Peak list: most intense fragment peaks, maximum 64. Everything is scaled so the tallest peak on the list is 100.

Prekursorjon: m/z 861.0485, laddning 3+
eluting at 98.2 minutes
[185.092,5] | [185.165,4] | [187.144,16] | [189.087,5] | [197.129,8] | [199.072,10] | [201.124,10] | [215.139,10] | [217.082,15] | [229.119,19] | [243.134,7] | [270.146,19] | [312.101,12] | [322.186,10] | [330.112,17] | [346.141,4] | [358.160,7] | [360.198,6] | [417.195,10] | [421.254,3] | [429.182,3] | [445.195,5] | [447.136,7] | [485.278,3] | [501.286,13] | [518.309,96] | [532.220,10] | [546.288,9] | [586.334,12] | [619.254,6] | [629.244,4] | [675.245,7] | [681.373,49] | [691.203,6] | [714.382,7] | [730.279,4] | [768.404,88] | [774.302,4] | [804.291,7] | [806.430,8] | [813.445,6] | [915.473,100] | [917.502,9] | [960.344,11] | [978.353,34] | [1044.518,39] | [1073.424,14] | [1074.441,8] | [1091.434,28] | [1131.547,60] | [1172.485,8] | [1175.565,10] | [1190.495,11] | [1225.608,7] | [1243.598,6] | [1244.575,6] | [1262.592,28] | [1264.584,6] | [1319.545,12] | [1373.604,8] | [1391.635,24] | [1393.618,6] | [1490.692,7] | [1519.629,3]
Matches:
  SSLEDSEDDIVEMSEFSYPVFR (99%)
Molecular formula: C112H165N25O43S
Calculated mass: 2580.1214 Da
Intensity explained: 82%
Bond coverage: 15 of 21
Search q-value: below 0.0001
Protein match: RCC1 and BTB domain-containing protein 2 (Rcbtb2, Q99LJ7)
Precursor neutral mass: 2580.124 Da
Marked peaks: 915.473 y7 | 518.309 y4 | 768.404 y6 | 1131.547 y9 | 681.373 y5 | 1044.518 y8 | 978.353 b9 | 1262.592 y10 | 1091.434 b10 | 1391.635 y11 | 270.146 b3-H2O | 229.119 internal DI | 217.082 internal SE | 1073.424 b10-H2O | 501.286 y4-NH3 | 1319.545 b12 | 960.344 b9-H2O | 1190.495 b11 | 201.124 internal SL | 215.139 internal LE-CO | 532.220 b5 | 417.195 b4 | 322.186 y2 | 199.072 internal SE-H2O | 1074.441 y18-NH3++ | 197.129 internal PV | 1172.485 b11-H2O | 1373.604 y11-H2O | 358.160 internal LED | 1490.692 y12 | 243.134 internal LE | 447.136 internal DSED | 1244.575 y10-H2O | 619.254 b6 | 189.087 internal SE-CO | 445.195 internal SLED | 730.279 b7-H2O | 1519.629 b14-H2O | 421.254 y3

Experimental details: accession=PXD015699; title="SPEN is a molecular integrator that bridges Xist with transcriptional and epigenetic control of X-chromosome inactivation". Source species: Mus musculus. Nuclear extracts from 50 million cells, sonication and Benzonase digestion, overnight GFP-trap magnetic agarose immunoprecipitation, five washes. The protease used was trypsin. Data were collected with HCD fragmentation on Q Exactive HF-X.